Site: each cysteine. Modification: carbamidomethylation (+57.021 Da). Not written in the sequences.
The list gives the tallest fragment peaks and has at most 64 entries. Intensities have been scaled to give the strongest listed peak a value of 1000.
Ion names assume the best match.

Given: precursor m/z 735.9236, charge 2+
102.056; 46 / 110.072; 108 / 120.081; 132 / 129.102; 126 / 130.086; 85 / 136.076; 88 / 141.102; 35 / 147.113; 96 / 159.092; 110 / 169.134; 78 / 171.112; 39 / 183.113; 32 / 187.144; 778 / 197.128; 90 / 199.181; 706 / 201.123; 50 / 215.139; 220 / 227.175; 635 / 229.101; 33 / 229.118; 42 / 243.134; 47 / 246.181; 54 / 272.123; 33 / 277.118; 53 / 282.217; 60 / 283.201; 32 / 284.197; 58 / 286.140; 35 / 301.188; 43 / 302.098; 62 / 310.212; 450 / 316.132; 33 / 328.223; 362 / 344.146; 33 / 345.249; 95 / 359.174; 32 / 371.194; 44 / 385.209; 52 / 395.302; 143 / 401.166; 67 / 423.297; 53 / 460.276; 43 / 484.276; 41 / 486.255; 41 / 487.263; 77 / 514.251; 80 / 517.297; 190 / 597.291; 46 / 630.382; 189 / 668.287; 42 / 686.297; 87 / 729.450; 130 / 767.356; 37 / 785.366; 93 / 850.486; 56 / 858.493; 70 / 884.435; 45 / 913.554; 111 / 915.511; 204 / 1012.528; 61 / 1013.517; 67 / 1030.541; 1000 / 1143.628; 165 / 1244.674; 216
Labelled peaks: {"immonium E": 102.056, "y1-18": 129.102, "y1-17": 130.086, "y1": 147.113, "internal-LG": 171.112, "internal-LT-28": 187.144, "internal-LT-18": 197.128, "a2": 199.181, "internal-IN(+0.98)-28": 201.123, "internal-LT": 215.139, "b2": 227.175, "internal-IN(+0.98)": 229.118, "y2": 246.181, "internal-GDV": 272.123, "internal-IN(+0.98)G": 286.140, "internal-N(+0.98)GE": 302.098, "b3-18": 310.212, "b3": 328.223, "y3": 345.249, "internal-GDVV": 371.194, "internal-VLGD": 385.209, "internal-N(+0.98)GEV": 401.166, "b4-18": 423.297, "y4": 460.276, "y5": 517.297, "y6": 630.382, "y7": 729.450, "y8": 858.493, "y9": 915.511, "y10-18": 1012.528, "y10-17": 1013.517, "y10": 1030.541, "y11": 1143.628, "y12": 1244.674}
Interpretation: LLTIN(+0.98)GEVLGDVVK - 99%
PTMs: deamidation on N5 | Error: -1.0 ppm | Cleavages seen: 12 of 13 | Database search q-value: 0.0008 | Observed mass: 1469.833 Da

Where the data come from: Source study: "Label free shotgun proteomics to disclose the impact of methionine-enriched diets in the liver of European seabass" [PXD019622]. Sample from Dicentrarchus labrax. Experimental condition: material: liver; time: 85 days of feeding. Proteins were digested with trypsin. The data come from Q Exactive.